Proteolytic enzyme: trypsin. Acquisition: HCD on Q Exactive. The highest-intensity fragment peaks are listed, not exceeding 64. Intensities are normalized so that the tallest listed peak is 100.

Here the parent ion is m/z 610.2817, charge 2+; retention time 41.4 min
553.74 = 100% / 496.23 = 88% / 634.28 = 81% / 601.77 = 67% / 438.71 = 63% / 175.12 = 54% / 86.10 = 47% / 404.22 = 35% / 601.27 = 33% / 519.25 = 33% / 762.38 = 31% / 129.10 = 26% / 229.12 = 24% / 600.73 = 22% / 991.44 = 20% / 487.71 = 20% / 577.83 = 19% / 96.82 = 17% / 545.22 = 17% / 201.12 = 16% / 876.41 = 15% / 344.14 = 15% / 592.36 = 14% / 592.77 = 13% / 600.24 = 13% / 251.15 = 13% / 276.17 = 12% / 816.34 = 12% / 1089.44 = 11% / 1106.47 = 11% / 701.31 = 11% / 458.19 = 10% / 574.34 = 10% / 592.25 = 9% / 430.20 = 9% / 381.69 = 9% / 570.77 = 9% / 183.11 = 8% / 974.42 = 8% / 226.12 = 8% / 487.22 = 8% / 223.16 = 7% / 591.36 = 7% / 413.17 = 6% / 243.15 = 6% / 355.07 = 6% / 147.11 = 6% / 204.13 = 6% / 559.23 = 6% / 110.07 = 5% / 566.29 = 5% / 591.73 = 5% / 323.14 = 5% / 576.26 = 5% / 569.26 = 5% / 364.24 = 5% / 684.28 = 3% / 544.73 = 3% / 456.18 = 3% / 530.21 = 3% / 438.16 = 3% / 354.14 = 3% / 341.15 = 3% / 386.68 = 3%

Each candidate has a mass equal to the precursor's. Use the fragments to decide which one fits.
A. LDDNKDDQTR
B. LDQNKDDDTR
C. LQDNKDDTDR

Choice A, LDDNKDDQTR. Matching b and y ions: 18 for A, 7 for B and 3 for C.

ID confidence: confident
Ion assignments:
y1 175.12
y2 276.17
y3 404.22
y4 519.25
y5 634.28
y6 762.38
y6^2 381.69
y7 876.41
y7^2 438.71
y8 991.44
y8^2 496.23
y9 1106.47
y9^2 553.74
b2 229.12
b3 344.14
b4 458.19
b6 701.31
b7 816.34
y7-NH3^2 430.20
y8-NH3 974.42
y8-H2O^2 487.22
y8-NH3^2 487.71
y9-NH3 1089.44
y9-H2O^2 544.73
y9-NH3^2 545.22
b5-NH3 569.26
b6-NH3 684.28
a2 201.12
precursor-H2O^2 601.27
precursor-NH3^2 601.77
int(NK) 243.15
immonium L/I 86.10